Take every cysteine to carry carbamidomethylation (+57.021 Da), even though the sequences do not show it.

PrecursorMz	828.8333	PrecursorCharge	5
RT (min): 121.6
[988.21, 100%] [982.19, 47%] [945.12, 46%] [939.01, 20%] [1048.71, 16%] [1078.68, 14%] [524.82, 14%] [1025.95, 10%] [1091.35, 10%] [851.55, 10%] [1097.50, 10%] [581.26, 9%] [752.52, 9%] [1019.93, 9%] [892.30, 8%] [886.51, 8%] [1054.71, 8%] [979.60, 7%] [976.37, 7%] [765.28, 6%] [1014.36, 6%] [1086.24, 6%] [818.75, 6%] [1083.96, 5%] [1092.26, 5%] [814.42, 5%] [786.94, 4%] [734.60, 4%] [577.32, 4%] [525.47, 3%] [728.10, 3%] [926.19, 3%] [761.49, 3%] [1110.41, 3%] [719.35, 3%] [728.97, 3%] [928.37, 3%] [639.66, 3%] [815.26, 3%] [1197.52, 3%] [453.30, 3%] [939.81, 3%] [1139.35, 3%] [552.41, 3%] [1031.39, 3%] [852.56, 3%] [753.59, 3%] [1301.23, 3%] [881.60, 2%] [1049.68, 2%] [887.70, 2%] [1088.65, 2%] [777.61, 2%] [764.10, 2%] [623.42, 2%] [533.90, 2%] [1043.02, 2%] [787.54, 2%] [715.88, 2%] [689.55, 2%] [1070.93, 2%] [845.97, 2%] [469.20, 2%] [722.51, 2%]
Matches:
1. DAIKPNLVQSIEGTPALVHGGPFANIAHGCNSILATETAR: 0.90
PTMs: only the fixed ones
Elemental formula: C180H291N53O57S
Calculated mass: 4139.1222 Da
Precursor mass error: +1.9 ppm
Matched intensity: 55%
Bond coverage: 9 of 39
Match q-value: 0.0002
Protein: Formate--tetrahydrofolate ligase (fhs, A6QHR5)
Residues: 250-289
Neutral mass: 4139.130 Da
Annotated peaks: 988.21: y(29)+++; 945.12: y(28)+++; 939.01: y(28)-H2O+++; 1048.71: b(10)-H2O or y(31)-H2O+++; 524.82: b(10)-H2O++; 1025.95: y(30)+++; 1091.35: y(32)-H2O+++; 851.55: b(8); 1097.50: y(32)+++; 752.52: b(7); 1019.93: y(30)-H2O+++ or y(30)-NH3+++; 979.60: b(9); 577.32: y(5); 525.47: b(5); 761.49: y(7); 852.56: b(8) isotope; 753.59: b(7) isotope

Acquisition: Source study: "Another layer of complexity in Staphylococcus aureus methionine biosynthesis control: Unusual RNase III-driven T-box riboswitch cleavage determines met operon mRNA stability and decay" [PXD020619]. The sample was sourced from Staphylococcus aureus subsp. aureus str. Newman. For digestion, trypsin was used. Note that fragmentation was by CID. The fragment scans are low resolution (about ±0.5 m/z).